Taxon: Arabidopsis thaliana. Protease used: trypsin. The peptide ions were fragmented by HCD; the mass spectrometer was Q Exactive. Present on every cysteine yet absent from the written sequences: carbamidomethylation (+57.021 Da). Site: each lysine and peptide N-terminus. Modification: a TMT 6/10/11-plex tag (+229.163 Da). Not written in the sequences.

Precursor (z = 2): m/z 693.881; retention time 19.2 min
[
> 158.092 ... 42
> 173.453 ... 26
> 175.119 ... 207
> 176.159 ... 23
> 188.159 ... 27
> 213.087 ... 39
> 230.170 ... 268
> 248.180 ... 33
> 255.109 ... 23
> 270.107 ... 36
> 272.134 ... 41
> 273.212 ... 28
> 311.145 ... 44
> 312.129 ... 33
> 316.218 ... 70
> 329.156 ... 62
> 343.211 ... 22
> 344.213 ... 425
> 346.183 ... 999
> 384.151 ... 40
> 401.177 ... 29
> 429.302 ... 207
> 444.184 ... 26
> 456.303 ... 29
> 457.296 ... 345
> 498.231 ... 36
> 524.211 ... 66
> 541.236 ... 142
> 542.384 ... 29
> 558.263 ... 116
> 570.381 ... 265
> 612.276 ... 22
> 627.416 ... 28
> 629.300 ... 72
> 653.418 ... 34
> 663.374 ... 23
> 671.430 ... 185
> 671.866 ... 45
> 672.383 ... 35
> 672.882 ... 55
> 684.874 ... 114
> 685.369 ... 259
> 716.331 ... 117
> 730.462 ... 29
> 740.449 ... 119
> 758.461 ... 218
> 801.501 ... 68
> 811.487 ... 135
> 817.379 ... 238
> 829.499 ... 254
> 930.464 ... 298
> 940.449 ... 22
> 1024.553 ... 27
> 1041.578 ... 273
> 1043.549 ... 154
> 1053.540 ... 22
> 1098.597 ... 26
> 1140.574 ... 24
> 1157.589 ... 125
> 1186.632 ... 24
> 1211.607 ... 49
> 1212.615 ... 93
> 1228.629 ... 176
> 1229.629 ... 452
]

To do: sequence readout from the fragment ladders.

The precursor is at m/z 693.881, its charge is 2+, and its neutral mass is 1385.747 Da.

Stepping through the y ions from the C-terminus, beginning from water plus a proton (19.018):
y1 175.119: +156.101 = R
y3 346.183: +171.064 = perhaps G + N (order unknown)
y5 558.263: +212.080 = perhaps D + P (order unknown)
y6 629.300: +71.037 = A
y7 716.331: +87.031 = S
y8 817.379: +101.048 = T
y9 930.464: +113.085 = L/I
y10 1043.549: +113.085 = L/I
End of the y ladder to MH+: 343.21 = N with the terminal +229.16

b series, read from the N-terminus, starting from a proton (1.007):
b1 344.213: +343.206 = N with the terminal +229.16
b2 457.296: +113.083 = L/I
b3 570.381: +113.085 = L/I
b4 671.430: +101.049 = T
b5 758.461: +87.031 = S
b6 829.499: +71.038 = A
b8 1041.578: +212.079 = perhaps D + P (order unknown)
b9 1098.597: +57.019 = G
Going from the last b ion to the whole peptide (MH+ minus water): 270.15 = perhaps N + R (order unknown)

From b 1098.597, y 175.119 and the neutral mass: 114.05 = N

The steps fix NLLTSA<gap 212.079>GNR, where a mass stands for residues that they leave open. L = Leu or Ile.

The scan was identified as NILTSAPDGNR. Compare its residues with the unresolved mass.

- PD: calculated 212.080, observed 212.079
Peptide mass: 1385.747 Da (calculated).

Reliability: confident
Identified fragments:
346.183: y3
344.213: b1
457.296: b2
930.464: y9
1041.578: b8
230.170: whole tag
570.381: b3
685.369: precursor-NH3++
829.499: b6
817.379: y8
758.461: b5
175.119: y1
429.302: a2
671.430: b4
1043.549: y10
541.236: y5-NH3
811.487: b6-H2O
740.449: b5-H2O
716.331: y7
558.263: y5
684.874: precursor-H2O++
629.300: y6
316.218: a1
801.501: a6
329.156: y3-NH3
158.092: y1-NH3
272.134: y2-NH3
384.151: int(PDGN)
213.087: int(PD)
270.107: int(PDG)
653.418: b4-H2O
542.384: a3
730.462: a5
1024.553: b8-NH3
1098.597: b9
444.184: y4-NH3
612.276: y6-NH3